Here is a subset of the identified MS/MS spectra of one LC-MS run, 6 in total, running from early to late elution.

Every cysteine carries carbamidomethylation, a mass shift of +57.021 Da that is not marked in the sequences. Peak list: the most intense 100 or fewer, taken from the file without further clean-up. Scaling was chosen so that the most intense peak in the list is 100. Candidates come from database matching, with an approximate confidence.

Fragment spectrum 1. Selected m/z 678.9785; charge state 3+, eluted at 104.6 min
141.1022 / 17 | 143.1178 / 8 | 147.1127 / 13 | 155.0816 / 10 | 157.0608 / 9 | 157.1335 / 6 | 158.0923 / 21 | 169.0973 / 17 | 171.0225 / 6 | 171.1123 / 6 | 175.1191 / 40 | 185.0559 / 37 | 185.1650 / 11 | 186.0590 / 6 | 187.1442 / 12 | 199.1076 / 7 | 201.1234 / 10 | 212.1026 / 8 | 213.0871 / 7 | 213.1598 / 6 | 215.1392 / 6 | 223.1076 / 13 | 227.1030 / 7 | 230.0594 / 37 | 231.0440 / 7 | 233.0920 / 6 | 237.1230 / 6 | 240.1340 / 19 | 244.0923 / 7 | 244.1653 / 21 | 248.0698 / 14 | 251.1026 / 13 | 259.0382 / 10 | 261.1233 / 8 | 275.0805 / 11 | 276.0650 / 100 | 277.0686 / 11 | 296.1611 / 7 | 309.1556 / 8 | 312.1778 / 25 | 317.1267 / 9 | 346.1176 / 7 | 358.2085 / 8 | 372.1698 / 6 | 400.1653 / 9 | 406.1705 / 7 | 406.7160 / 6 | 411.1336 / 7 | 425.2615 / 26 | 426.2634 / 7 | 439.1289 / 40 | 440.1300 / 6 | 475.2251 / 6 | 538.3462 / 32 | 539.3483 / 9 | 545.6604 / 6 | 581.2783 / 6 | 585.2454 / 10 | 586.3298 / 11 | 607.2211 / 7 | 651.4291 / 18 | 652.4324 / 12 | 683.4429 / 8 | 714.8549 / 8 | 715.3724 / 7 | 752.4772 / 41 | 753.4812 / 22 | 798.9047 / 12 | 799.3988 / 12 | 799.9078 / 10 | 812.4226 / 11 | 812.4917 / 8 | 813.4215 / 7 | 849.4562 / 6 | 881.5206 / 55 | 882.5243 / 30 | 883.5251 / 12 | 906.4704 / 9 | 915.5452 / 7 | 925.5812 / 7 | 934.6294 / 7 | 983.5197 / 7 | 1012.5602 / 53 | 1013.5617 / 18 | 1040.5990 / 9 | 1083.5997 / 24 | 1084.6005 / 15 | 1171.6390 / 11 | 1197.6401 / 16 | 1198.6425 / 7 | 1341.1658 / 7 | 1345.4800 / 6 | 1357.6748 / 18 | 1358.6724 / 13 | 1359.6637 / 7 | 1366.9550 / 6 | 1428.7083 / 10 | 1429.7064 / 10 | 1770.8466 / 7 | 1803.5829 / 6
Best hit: CDYPAACNAMETLLIHR, 0.99
Elemental formula: C85H135N25O27S3
Theoretical neutral mass: 2033.9121 Da
Neutral mass: 2033.914 Da
Annotated peaks: PA-CO internal 141.1022, y1-NH3 158.0923, PA internal 169.0973, y1 175.1191, TL-CO internal 187.1442, TL internal 215.1392, PAA internal 240.1340, a2 248.0698, YP internal 261.1233, CN internal 275.0805, b2 276.0650, b2 isotope 277.0686, y2 312.1778, NAM internal 317.1267, ACN internal 346.1176, PAAC internal 400.1653, a3 411.1336, y3 425.2615, y3 isotope 426.2634, b3 439.1289, b3 isotope 440.1300, METL internal 475.2251, y4 538.3462, y4 isotope 539.3483, PAACNA internal 585.2454, b5 607.2211, y5 651.4291, y5 isotope 652.4324, y12++ 714.8549, y6 752.4772, y6 isotope 753.4812, y14++ 798.9047, y7 881.5206, y7 isotope 882.5243, y7 2nd isotope 883.5251, y8 1012.5602, y8 isotope 1013.5617, y9 1083.5997, y9 isotope 1084.6005, y10 1197.6401, y10 isotope 1198.6425, y11 1357.6748, y11 isotope 1358.6724, y12 1428.7083, y12 isotope 1429.7064

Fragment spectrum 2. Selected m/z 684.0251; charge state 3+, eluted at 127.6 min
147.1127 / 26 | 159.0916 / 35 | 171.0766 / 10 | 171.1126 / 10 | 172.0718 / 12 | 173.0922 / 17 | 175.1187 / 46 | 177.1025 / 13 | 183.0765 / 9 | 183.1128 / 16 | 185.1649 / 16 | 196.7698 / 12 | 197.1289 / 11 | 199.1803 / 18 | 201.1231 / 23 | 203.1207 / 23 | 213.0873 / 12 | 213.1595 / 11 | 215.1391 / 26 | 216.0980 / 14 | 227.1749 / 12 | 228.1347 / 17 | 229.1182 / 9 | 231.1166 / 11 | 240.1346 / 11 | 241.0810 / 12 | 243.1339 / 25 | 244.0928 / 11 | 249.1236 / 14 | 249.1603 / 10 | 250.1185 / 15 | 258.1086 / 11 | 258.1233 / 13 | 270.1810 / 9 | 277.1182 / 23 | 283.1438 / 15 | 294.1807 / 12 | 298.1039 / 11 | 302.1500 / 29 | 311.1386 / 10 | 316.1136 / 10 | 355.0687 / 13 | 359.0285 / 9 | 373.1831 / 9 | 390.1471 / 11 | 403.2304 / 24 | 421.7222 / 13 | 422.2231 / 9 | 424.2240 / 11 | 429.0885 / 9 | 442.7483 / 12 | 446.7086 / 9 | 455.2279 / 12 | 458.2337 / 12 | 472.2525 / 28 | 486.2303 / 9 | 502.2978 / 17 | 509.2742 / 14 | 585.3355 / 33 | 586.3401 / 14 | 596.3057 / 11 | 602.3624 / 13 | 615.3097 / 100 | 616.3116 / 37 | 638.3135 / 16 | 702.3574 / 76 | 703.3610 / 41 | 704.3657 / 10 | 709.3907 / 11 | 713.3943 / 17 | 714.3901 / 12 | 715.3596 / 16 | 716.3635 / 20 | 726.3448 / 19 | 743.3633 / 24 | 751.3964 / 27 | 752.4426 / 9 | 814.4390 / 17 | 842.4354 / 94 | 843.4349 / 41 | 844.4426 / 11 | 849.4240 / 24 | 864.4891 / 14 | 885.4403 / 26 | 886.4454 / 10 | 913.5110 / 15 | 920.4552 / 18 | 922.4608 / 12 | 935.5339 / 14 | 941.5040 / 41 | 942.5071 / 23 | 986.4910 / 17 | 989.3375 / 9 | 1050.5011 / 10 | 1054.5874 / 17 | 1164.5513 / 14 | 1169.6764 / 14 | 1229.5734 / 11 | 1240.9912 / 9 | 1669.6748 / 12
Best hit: ATFYLLIGNATAAQPDLDR, 0.99
Elemental formula: C92H144N24O29
Theoretical neutral mass: 2049.0531 Da
Neutral mass: 2049.053 Da
Annotated peaks: b2 173.0922, y1 175.1187, b3-H2O 302.1500, y3 403.2304, b5 596.3057, y5 615.3097, y5 isotope 616.3116, b6 709.3907, y6-NH3 726.3448, y6 743.3633, y8 885.4403, y8 isotope 886.4454, y9 986.4910

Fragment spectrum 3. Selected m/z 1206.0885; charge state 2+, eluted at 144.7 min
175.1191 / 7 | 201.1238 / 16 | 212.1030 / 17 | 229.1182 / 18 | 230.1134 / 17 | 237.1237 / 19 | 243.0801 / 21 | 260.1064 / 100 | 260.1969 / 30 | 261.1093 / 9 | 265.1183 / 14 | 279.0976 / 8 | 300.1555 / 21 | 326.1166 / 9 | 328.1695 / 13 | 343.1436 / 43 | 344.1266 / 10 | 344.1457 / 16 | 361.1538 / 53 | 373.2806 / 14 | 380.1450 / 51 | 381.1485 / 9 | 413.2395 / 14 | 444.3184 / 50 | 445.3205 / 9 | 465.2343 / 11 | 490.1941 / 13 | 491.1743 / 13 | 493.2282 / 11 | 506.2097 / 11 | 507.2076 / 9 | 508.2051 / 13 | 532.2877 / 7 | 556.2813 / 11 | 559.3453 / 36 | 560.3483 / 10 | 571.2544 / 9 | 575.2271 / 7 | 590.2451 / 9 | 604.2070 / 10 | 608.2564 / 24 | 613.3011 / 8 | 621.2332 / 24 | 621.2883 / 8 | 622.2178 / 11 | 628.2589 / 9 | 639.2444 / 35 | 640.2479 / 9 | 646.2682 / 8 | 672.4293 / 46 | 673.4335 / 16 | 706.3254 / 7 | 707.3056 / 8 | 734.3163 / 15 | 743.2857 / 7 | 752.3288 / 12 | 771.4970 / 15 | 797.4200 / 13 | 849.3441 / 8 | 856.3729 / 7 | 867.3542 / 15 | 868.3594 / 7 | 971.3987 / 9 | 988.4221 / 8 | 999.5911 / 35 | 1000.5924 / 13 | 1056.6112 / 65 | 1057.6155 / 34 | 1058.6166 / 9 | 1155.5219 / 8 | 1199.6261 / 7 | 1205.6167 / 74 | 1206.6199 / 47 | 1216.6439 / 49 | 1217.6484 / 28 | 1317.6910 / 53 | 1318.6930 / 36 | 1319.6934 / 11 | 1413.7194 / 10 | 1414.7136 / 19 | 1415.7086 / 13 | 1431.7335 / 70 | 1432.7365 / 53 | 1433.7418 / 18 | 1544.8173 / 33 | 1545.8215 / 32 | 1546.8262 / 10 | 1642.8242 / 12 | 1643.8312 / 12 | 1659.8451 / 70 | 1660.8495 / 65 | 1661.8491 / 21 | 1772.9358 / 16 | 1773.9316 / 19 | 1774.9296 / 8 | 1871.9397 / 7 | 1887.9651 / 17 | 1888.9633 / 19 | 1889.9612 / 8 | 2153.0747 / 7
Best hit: MQTYDIDLNTCGPMVLDALIK, 0.99
Elemental formula: C104H171N25O34S3
Theoretical neutral mass: 2410.1582 Da
Neutral mass: 2410.162 Da
Annotated peaks: DI-CO internal 201.1238, QT-H2O internal 212.1030, DI internal 229.1182, QT internal 230.1134, TY-CO internal 237.1237, b2-NH3 243.0801, b2 260.1064, y2 260.1969, b2 isotope 261.1093, TY internal 265.1183, YD internal 279.0976, LDA internal 300.1555, PMV internal 328.1695, b3-H2O 343.1436, b3-NH3 344.1266, DID internal 344.1457, b3 361.1538, y3 373.2806, TYD internal 380.1450, TYD internal isotope 381.1485, LDAL internal 413.2395, y4 444.3184, y4 isotope 445.3205, TYDI internal 493.2282, b4-H2O 506.2097, YDID internal 507.2076, QTYD internal 508.2051, PMVLD internal 556.2813, y5 559.3453, y5 isotope 560.3483, b5-H2O 621.2332, b5-NH3 622.2178, b5 639.2444, b5 isotope 640.2479, y6 672.4293, y6 isotope 673.4335, b6-H2O 734.3163, b6 752.3288, y7 771.4970, b7-H2O 849.3441, b7 867.3542, b7 isotope 868.3594, y9 999.5911, y9 isotope 1000.5924, y10 1056.6112, y10 isotope 1057.6155, y10 2nd isotope 1058.6166, y11-NH3 1199.6261, y11 1216.6439, y11 isotope 1217.6484, y12 1317.6910, y12 isotope 1318.6930, y12 2nd isotope 1319.6934, y13-H2O 1413.7194, y13-NH3 1414.7136, y13-NH3 isotope 1415.7086, y13 1431.7335, y13 isotope 1432.7365, y13 2nd isotope 1433.7418, y14 1544.8173, y14 isotope 1545.8215, y14 2nd isotope 1546.8262, y15-NH3 1642.8242, y15-NH3 isotope 1643.8312, y15 1659.8451, y15 isotope 1660.8495, y15 2nd isotope 1661.8491, y16 1772.9358, y16 isotope 1773.9316, y16 2nd isotope 1774.9296, y17 1887.9651, y17 isotope 1888.9633, y17 2nd isotope 1889.9612

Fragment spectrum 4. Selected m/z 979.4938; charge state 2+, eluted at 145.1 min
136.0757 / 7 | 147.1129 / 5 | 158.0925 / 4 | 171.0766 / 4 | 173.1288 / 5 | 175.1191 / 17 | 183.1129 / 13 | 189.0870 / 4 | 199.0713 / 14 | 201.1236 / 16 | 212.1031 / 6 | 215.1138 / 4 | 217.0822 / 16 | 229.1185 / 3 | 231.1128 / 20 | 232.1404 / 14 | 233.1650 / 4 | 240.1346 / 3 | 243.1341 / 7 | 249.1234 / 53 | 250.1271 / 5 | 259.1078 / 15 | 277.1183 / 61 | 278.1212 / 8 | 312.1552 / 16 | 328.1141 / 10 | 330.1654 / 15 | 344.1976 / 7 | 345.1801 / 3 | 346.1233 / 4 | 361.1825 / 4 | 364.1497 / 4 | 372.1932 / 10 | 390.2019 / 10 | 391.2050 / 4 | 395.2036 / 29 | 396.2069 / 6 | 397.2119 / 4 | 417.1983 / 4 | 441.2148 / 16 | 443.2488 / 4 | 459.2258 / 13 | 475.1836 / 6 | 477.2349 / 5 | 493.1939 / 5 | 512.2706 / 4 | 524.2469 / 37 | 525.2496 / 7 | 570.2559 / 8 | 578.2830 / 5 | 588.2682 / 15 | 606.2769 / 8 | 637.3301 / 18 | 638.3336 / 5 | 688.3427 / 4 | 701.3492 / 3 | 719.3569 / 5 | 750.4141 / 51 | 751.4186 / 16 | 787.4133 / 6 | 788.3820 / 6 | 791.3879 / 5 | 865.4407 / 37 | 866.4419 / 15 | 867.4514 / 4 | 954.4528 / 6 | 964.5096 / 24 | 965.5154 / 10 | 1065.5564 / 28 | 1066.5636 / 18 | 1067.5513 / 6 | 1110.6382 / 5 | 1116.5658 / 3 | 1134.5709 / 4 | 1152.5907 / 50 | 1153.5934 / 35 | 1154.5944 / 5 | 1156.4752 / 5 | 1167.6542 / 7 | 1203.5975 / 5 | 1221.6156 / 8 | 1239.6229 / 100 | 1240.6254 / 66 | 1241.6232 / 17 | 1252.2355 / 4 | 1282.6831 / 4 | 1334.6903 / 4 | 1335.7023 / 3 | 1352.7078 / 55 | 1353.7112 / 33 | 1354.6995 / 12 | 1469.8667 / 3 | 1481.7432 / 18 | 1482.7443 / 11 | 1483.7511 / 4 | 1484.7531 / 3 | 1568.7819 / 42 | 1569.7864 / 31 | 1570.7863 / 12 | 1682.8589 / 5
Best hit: EFISELSSTVDLIEYGR, 0.99
Elemental formula: C87H136N20O31
Theoretical neutral mass: 1956.9680 Da
Neutral mass: 1956.973 Da
Annotated peaks: immonium Y 136.0757, y1-NH3 158.0925, ST-H2O internal 171.0766, IS-CO internal 173.1288, y1 175.1191, IS-H2O internal 183.1129, ST internal 189.0870, SE-H2O internal 199.0713, IS internal 201.1236, y2-NH3 215.1138, SE internal 217.0822, DL internal 229.1185, y2 232.1404, EL internal 243.1341, a2 249.1234, a2 isotope 250.1271, b2-H2O 259.1078, b2 277.1183, b2 isotope 278.1212, ISE-H2O internal 312.1552, ISE internal 330.1654, b3-H2O 372.1932, b3 390.2019, b3 isotope 391.2050, y3 395.2036, y3 isotope 396.2069, y3 2nd isotope 397.2119, SELS internal 417.1983, ISEL internal 443.2488, b4-H2O 459.2258, b4 477.2349, y4 524.2469, y4 isotope 525.2496, a5 578.2830, b5-H2O 588.2682, b5 606.2769, y5 637.3301, y5 isotope 638.3336, b6-H2O 701.3492, b6 719.3569, y6 750.4141, y6 isotope 751.4186, b7-H2O 788.3820, y7 865.4407, y7 isotope 866.4419, y7 2nd isotope 867.4514, y8 964.5096, y8 isotope 965.5154, y9 1065.5564, y9 isotope 1066.5636, y10-H2O 1134.5709, y10 1152.5907, y10 isotope 1153.5934, y10 2nd isotope 1154.5944, y11-H2O 1221.6156, y11 1239.6229, y11 isotope 1240.6254, y11 2nd isotope 1241.6232, y12-H2O 1334.6903, y12-H2O isotope 1335.7023, y12 1352.7078, y12 isotope 1353.7112, y13 1481.7432, y13 isotope 1482.7443, y13 2nd isotope 1483.7511, y13 3rd isotope 1484.7531, y14 1568.7819, y14 isotope 1569.7864, y14 2nd isotope 1570.7863

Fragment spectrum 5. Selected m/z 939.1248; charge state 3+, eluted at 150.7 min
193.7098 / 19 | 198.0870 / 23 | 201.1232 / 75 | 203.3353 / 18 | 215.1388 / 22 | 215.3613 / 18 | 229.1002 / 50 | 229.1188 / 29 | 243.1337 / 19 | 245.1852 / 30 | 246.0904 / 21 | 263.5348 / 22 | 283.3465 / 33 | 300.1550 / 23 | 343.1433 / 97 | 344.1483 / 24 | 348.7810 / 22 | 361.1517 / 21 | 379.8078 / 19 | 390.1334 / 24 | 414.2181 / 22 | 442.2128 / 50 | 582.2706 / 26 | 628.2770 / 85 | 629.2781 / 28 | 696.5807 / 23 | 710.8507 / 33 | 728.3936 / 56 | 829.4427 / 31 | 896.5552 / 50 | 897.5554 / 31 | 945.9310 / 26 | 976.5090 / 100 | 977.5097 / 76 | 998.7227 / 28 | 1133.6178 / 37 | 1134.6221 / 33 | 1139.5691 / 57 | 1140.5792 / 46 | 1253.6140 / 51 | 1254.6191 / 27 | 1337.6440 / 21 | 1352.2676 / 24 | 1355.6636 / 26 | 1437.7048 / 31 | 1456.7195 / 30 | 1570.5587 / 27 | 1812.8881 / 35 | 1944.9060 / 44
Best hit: TLRDIETFYNTTVEEMPMNVADLI, 0.90
Elemental formula: C123H195N29O42S2
Theoretical neutral mass: 2814.3456 Da
Neutral mass: 2814.353 Da
Annotated peaks: b2 215.1388, y2 245.1852, ADL internal 300.1550, PMN internal 343.1433, PMN internal isotope 344.1483, EEM internal 390.1334, PMNV internal 442.2128, PMNVAD internal 628.2770, PMNVAD internal isotope 629.2781, b6 728.3936, b7 829.4427, b8 976.5090, b8 isotope 977.5097, b9 1139.5691, b9 isotope 1140.5792, b10 1253.6140, b10 isotope 1254.6191, b11-NH3 1337.6440, b12-H2O 1437.7048

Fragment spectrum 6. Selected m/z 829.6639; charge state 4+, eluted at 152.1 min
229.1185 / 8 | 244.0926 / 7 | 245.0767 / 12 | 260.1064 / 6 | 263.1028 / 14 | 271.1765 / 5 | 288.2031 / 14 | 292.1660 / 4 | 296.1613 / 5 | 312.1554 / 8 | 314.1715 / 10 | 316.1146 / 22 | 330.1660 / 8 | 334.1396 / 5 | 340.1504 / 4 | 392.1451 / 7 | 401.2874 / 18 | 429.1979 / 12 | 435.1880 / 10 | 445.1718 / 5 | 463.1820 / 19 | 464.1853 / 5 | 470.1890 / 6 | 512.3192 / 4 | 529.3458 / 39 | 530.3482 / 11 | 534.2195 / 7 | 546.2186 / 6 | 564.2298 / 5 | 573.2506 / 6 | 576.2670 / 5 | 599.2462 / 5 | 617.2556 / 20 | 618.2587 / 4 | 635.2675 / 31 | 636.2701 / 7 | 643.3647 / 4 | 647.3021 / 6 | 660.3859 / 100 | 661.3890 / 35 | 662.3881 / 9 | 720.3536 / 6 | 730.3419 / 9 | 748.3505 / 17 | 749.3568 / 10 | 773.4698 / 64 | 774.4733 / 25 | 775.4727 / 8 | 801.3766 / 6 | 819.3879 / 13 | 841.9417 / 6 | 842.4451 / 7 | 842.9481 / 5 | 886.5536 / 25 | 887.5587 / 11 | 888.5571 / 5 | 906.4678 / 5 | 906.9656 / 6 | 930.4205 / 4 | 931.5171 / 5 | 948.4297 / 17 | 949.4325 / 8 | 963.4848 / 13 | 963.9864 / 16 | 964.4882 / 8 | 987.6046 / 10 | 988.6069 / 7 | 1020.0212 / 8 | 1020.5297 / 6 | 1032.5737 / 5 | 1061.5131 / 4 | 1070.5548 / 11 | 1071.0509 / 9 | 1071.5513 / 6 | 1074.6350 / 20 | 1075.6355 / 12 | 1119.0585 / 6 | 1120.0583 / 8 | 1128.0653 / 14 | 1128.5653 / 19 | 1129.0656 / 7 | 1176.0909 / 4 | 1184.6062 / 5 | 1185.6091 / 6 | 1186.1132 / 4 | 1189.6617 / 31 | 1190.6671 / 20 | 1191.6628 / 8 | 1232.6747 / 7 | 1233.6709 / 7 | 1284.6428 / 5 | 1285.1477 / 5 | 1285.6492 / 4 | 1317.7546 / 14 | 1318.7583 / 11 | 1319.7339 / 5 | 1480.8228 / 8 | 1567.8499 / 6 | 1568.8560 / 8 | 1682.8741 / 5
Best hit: EAFDNAIAELDTLSEESYKDSTLIMQLLR, 0.90
Elemental formula: C144H231N35O52S
Theoretical neutral mass: 3314.6228 Da
Neutral mass: 3314.626 Da
Annotated peaks: LD internal 229.1185, MQ internal 260.1064, FD internal 263.1028, y2-NH3 271.1765, y2 288.2031, YK internal 292.1660, IAE-H2O internal 296.1613, LDT-H2O internal 312.1554, IAE internal 314.1715, LDT internal 330.1660, AFD internal 334.1396, y3 401.2874, AELD internal 429.1979, a4 435.1880, b4-H2O 445.1718, b4 463.1820, b4 isotope 464.1853, y4-NH3 512.3192, y4 529.3458, y4 isotope 530.3482, y5-NH3 643.3647, y5 660.3859, y5 isotope 661.3890, y5 2nd isotope 662.3881, y6 773.4698, y6 isotope 774.4733, y6 2nd isotope 775.4727, y7 886.5536, y7 isotope 887.5587, y7 2nd isotope 888.5571, y8 987.6046, y8 isotope 988.6069, y9 1074.6350, y9 isotope 1075.6355, y10 1189.6617, y10 isotope 1190.6671, y10 2nd isotope 1191.6628, y11 1317.7546, y11 isotope 1318.7583, y12 1480.8228, y13 1567.8499, y13 isotope 1568.8560

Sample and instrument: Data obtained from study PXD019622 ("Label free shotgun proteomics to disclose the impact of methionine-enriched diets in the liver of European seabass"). Material from Dicentrarchus labrax was analysed. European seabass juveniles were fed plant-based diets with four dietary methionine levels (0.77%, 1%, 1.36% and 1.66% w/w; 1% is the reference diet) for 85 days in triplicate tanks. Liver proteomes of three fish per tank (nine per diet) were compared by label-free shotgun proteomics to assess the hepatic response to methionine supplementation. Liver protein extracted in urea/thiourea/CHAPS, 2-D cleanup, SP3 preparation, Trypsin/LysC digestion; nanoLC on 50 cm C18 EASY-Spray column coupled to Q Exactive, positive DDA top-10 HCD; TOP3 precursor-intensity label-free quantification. Enzyme used for proteolysis: trypsin. The mass spectrometer was Q Exactive.